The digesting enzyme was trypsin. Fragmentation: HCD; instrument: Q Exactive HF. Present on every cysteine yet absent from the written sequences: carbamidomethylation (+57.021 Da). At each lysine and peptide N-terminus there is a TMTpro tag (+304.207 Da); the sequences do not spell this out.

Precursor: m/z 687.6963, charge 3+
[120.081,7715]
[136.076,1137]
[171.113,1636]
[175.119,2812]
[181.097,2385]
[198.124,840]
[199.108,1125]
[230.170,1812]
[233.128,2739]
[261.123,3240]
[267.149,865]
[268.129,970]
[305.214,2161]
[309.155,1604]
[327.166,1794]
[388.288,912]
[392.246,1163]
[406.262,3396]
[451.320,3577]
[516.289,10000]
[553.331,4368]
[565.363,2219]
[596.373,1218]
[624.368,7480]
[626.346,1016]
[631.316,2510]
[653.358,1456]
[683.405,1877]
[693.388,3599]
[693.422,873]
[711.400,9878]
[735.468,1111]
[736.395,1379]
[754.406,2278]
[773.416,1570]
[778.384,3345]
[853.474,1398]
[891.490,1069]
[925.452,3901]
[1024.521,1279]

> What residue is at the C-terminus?
It is arginine (R).

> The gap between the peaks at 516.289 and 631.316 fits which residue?
Gap of 115.027 observed, consistent with residue mass 115.027 for aspartate (D).

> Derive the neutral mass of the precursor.
The neutral mass is 2060.067 Da, from (m/z − 1.00728) × 3.

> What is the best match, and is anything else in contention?
TFASPTQVFFDGANVR (prob. 0.99)

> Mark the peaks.
516.289,y5
711.400,b4
120.081,imm F
624.368,b3
553.331,b2
925.452,y8
693.388,b4-H2O
406.262,b1
778.384,y7
175.119,y1
631.316,y6
181.097,internal PT-H2O
305.214,intact tag
683.405,a4
327.166,internal PTQ
171.113,internal PT-CO
309.155,internal PTQ-H2O
1024.521,y9
596.373,a3
199.108,internal PT
891.490,b6-H2O

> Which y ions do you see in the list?
y1, y5, y6, y7, y8 and y9.

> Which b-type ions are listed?
b1, b2, b3 and b4.

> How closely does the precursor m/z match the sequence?
The m/z should be 687.6957 in theory, so the error is +0.9 ppm.